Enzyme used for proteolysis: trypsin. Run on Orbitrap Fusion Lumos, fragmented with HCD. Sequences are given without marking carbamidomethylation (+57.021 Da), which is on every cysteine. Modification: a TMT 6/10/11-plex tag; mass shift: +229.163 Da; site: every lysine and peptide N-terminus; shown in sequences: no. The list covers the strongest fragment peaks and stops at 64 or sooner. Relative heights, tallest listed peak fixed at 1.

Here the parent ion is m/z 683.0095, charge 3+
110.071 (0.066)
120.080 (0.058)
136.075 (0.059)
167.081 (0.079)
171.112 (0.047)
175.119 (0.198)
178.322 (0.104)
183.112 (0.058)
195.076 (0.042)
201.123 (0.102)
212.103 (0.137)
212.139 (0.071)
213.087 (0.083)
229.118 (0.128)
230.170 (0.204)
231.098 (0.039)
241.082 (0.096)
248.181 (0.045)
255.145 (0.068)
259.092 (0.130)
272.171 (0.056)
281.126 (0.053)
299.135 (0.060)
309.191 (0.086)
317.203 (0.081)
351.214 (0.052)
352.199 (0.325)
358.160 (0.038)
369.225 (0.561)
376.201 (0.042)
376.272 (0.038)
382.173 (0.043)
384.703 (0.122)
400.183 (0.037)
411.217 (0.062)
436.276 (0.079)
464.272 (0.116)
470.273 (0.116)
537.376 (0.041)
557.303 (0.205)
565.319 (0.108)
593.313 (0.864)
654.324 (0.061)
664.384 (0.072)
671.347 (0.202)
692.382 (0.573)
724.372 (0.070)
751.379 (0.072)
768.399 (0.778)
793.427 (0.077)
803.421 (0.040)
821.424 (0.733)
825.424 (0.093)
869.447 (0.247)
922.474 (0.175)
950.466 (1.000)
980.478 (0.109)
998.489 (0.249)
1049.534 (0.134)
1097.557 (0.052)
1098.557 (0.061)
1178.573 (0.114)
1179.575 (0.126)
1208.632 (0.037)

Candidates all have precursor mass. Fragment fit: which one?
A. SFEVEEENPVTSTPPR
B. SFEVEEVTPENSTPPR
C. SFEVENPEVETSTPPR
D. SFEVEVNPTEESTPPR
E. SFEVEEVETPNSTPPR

E fits best.

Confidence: 0.99
Peak annotations:
| m/z | ion |
|---|---|
| 120.080 | imm. F |
| 175.119 | y1 |
| 201.123 | int EV-CO |
| 212.103 | int PN |
| 213.087 | int ET-H2O |
| 229.118 | int EV |
| 230.170 | cleaved tag |
| 231.098 | int ET |
| 241.082 | int EE-H2O |
| 255.145 | y2-NH3 |
| 259.092 | int EE |
| 272.171 | y2 |
| 281.126 | int PNS-H2O |
| 299.135 | int PNS |
| 317.203 | b1 |
| 351.214 | y3-H2O |
| 352.199 | y3-NH3 |
| 358.160 | int EVE |
| 369.225 | y3 |
| 384.703 | y7++ |
| 400.183 | int TPNS |
| 436.276 | a2 |
| 464.272 | b2 |
| 470.273 | y4 |
| 557.303 | y5 |
| 565.319 | a3 |
| 593.313 | b3 |
| 654.324 | y6-NH3 |
| 664.384 | a4 |
| 671.347 | y6 |
| 692.382 | b4 |
| 751.379 | y7-NH3 |
| 768.399 | y7 |
| 793.427 | a5 |
| 821.424 | b5 |
| 869.447 | y8 |
| 922.474 | a6 |
| 950.466 | b6 |
| 980.478 | y9-H2O |
| 998.489 | y9 |
| 1049.534 | b7 |
| 1097.557 | y10 |
| 1098.557 | y10 isotope |
| 1178.573 | b8 |
| 1179.575 | b8 isotope |